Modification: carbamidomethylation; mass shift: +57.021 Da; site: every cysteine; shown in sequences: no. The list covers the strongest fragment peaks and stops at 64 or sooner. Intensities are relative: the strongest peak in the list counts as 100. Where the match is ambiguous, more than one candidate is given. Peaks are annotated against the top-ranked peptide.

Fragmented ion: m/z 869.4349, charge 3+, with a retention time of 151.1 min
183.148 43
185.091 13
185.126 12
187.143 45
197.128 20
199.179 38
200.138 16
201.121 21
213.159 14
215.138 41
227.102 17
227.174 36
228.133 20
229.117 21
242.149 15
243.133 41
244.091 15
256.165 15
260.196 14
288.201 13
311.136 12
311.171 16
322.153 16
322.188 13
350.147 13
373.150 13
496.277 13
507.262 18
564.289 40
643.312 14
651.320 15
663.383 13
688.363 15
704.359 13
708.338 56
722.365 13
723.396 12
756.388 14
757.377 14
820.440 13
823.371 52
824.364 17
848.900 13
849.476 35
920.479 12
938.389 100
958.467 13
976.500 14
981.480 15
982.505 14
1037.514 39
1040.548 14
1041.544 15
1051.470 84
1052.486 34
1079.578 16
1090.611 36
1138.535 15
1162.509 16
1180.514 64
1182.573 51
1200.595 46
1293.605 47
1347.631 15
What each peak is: 322.188 y2 | 507.262 y4 | 564.289 y5 | 651.320 y6 | 708.338 y7 | 823.371 y8 | 938.389 y9 | 1051.470 y10 | 1180.514 y11 | 1293.605 y12 | 723.396 b7 | 1037.514 b11 | 1200.595 b12 | 1162.509 y11-H2O | 1182.573 b12-H2O | 199.179 int. IL-CO | 201.121 int. LS | 215.138 int. LE-CO | 227.174 int. IL | 229.117 int. LD | 242.149 int. VAA | 243.133 int. LE | 244.091 int. ADG | 496.277 int. PPLST
Likeliest peptide: QPPLSTVAADGYILELDDGSGGQFR (prob. 90%)
Mods: none
Monoisotopic mass: 2605.2660 Da
Error: +6.5 ppm
Matched intensity: 56%
Protein match: E3 ubiquitin-protein ligase TRIM9 (Trim9, Q8C7M3)
Position in protein: 464-488
Organism: Mus musculus
Neutral mass: 2605.283 Da
Order taken from the database: Q1-V7, A8-G11, G22-Q23, F24-R25

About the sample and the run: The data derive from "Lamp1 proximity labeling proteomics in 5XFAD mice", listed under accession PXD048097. Species: Mus musculus. Experimental condition: treatment: proximity labeling with Lamp1 bait. Cleaved with trypsin. Instrument: Q Exactive, HCD.